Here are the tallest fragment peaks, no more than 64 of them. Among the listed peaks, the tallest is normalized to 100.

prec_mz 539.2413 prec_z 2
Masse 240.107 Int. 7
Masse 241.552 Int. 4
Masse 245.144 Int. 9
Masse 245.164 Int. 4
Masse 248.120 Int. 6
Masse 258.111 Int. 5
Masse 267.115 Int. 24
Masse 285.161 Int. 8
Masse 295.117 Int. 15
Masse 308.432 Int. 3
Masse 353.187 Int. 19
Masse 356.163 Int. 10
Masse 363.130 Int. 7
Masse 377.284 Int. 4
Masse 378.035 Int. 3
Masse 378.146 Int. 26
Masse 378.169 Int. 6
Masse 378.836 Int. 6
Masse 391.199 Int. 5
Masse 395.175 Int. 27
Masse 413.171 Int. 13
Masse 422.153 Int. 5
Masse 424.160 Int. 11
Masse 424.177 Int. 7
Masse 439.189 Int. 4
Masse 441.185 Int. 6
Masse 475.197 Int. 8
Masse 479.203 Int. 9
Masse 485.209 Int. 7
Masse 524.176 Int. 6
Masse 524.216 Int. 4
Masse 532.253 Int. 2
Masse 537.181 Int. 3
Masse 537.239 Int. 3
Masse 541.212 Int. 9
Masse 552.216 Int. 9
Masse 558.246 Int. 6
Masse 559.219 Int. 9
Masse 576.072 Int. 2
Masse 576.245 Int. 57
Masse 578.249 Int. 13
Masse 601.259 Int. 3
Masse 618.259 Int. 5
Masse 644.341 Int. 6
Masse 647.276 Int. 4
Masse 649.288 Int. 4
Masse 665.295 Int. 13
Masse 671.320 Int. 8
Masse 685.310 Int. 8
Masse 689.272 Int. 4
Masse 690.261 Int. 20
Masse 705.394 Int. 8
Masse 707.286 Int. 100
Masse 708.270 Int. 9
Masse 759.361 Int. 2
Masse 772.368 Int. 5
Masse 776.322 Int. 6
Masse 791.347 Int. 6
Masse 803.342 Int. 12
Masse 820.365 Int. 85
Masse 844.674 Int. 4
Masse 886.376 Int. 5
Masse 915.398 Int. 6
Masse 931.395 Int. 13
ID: EQLMYEQH
P(correct): 75%
Measured neutral mass: 1076.468 Da
Interpreted peaks:
y3: 413.171
y4: 576.245
y5: 707.286
y6: 820.365
b2: 258.111
b5: 665.295
y3-H2O: 395.175
y4-NH3: 559.219
y5-H2O: 689.272
y5-NH3: 690.261
y6-NH3: 803.342
y7-NH3: 931.395
b3-H2O: 353.187
b4-NH3: 485.209
b5-H2O: 647.276
b6-H2O: 776.322
LMYE internal: 537.239
MYEQ internal: 552.216

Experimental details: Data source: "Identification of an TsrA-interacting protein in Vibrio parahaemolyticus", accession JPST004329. Sample details: organism: Vibrio parahaemolyticus; strain: RIMD2210633. The protein sample was treated with trypsin for digestion.